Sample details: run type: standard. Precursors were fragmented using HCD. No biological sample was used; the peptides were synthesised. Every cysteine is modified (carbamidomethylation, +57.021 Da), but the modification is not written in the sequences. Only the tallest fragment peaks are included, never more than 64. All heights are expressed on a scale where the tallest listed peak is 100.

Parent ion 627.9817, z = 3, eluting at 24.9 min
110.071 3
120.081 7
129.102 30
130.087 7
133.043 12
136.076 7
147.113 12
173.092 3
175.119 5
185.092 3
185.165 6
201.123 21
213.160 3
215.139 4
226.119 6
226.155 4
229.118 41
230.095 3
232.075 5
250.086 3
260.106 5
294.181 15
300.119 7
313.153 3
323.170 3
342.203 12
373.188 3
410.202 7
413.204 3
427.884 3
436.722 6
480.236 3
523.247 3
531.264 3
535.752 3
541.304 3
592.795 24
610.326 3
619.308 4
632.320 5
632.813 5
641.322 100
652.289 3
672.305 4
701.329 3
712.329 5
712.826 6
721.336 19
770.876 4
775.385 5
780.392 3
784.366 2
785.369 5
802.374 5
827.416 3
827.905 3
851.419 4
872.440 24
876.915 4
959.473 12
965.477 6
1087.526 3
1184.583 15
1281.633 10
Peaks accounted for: 175.119 (y1 +R), 775.385 (y6), 872.440 (y7 +P), 436.722 (y7 2+), 959.473 (y8 +S), 480.236 (y8 2+), 1087.526 (y9 +Q), 1184.583 (y10 +P), 592.795 (y10 2+), 1281.633 (y11 +P), 641.322 (y11 2+), 721.336 (y12 2+ +C), 770.876 (y13 2+ +V), 827.416 (y14 2+ +I), 229.118 (b2 +VE), 342.203 (b3 +I), 535.752 (y9-NH3 2+), 632.320 (y11-H2O 2+), 632.813 (y11-NH3 2+), 712.329 (y12-H2O 2+), 712.826 (y12-NH3 2+), 201.123 (a2), 185.092 (int SP), 185.165 (int IV-CO), 213.160 (int IV), 226.119 (int PQ), 260.106 (int VC), 313.153 (int PQS), 323.170 (int PPQ), 373.188 (int IVC), 410.202 (int PPQS), 133.043 (Imm-C(cam))
Candidates:
1) VEIVCPPQSPPKNCTR (confidence 0.99)
Modifications: only the fixed ones; Calculated mass: 1880.9237 Da; Intensity explained: 69%; Bonds covered: 10 of 15; Measured neutral mass: 1880.923 Da; Order not shown by the fragments: V1-E2, P11-T15
Likely also present: KPSDLCTINAKENDFK, 3+, precursor 627.31. Ions: 147.113 (y1), 226.155 (b2), 294.181 (y2), 523.247 (y4), 652.289 (y5), 701.329 (b6), 780.392 (y6), 802.374 (b7), 851.419 (y7)